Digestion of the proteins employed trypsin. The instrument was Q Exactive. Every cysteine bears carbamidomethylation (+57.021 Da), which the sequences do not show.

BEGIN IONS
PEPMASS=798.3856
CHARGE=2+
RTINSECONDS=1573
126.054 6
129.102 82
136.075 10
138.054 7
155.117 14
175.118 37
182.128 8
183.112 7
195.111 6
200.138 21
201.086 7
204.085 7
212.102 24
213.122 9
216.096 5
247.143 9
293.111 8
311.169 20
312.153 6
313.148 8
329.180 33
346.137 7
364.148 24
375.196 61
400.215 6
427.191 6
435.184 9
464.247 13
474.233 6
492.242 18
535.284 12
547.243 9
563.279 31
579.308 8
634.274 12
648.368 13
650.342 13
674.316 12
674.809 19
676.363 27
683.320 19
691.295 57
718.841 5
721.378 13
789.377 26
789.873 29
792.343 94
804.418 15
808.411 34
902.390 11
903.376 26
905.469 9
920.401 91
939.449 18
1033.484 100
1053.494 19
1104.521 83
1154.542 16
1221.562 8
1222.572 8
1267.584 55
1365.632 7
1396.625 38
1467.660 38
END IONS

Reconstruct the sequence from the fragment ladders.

From precursor m/z 798.3856 and charge 2+, the neutral mass comes to 1594.757 Da.

y series, read from the C-terminus, starting from water plus a proton (19.018):
y1 175.118: +156.100 = R
y3 375.196: +200.078 = possibly A + E (order not shown)
y5 547.243: +172.047 = possibly D + G (order not shown)
y6 634.274: +87.031 = S
y7 691.295: +57.021 = G
y8 792.343: +101.048 = T
y9 920.401: +128.058 = Q
y10 1033.484: +113.083 = L/I
y11 1104.521: +71.037 = A
y12 1267.584: +163.063 = Y
y13 1396.625: +129.041 = E
y14 1467.660: +71.035 = A
Step from the last y ion to MH+: 128.10 = K

The b series goes from the N-terminus, and its starting value is a proton (1.007):
b2 200.138: +199.131 = possibly A + K (order not shown)
b3 329.180: +129.042 = E
b4 492.242: +163.062 = Y
b5 563.279: +71.037 = A
b6 676.363: +113.084 = L/I
b7 804.418: +128.055 = Q
b8 905.469: +101.051 = T
b ion 1221.562: +316.093 = unidentified residues
(MH+ - H2O) less the final b ion: 356.19 = unidentified residues

These steps get as far as KAEYALQTGS[gap 172.047][gap 200.078]R, leaving the gaps open. Any L could be I.

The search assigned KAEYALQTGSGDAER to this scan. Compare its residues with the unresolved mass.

GD weighs 172.048, for the gap of 172.047.
AE weighs 200.080, for the gap of 200.078.
The whole peptide comes to 1594.759 Da, against 1594.757 measured.

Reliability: 0.99
Annotation:
- y10, 1033.484
- y8, 792.343
- y9, 920.401
- y11, 1104.521
- y3, 375.196
- y7, 691.295
- y12, 1267.584
- y13, 1396.625
- y14, 1467.660
- y1, 175.118
- b3, 329.180
- b5, 563.279
- parent-NH3(2+), 789.873
- b6, 676.363
- parent-H2O(2+), 789.377
- y9-NH3, 903.376
- internal AEY, 364.148
- b2, 200.138
- b3-H2O, 311.169
- b4, 492.242
- b7, 804.418
- a4, 464.247
- a6, 648.368
- a5, 535.284
- y6, 634.274
- y9-H2O, 902.390
- immonium Y, 136.075
- internal AEYA, 435.184
- b8, 905.469
- y5, 547.243
- b2-H2O, 182.128
- internal EY, 293.111
- b12 13C, 1222.572
- b12, 1221.562
- b2-NH3, 183.112
- internal AE, 201.086
- internal AEY-H2O, 346.137
- internal LQTG, 400.215
- b3-NH3, 312.153
- b4-H2O, 474.233